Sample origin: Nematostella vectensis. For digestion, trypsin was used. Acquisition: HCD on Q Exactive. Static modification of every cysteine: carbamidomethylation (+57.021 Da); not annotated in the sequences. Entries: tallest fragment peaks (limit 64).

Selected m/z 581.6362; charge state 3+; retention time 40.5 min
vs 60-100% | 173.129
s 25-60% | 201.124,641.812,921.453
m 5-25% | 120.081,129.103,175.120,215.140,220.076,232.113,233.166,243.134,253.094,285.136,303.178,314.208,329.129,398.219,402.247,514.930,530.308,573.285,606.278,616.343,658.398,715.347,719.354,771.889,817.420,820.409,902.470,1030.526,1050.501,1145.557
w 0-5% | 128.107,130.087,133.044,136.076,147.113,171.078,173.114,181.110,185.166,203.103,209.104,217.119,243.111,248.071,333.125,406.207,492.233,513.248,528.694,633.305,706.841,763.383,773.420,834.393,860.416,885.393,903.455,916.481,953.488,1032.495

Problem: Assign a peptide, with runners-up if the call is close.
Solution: TVLFHDQEDKQVQR (prob. 99%)

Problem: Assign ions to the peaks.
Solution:
120.081 → immonium F
173.129 → a2
175.120 → y1
201.124 → b2
253.094 → HD internal
285.136 → FH internal
303.178 → y2
314.208 → b3
398.219 → LFH internal
402.247 → y3
513.248 → LFHD internal
514.930 → y12 3+
530.308 → y4
573.285 → y9 2+
633.305 → y10-NH3 2+
641.812 → y10 2+
658.398 → y5
715.347 → y11 2+
763.383 → y12-NH3 2+
771.889 → y12 2+
902.470 → y7
1030.526 → y8
1145.557 → y9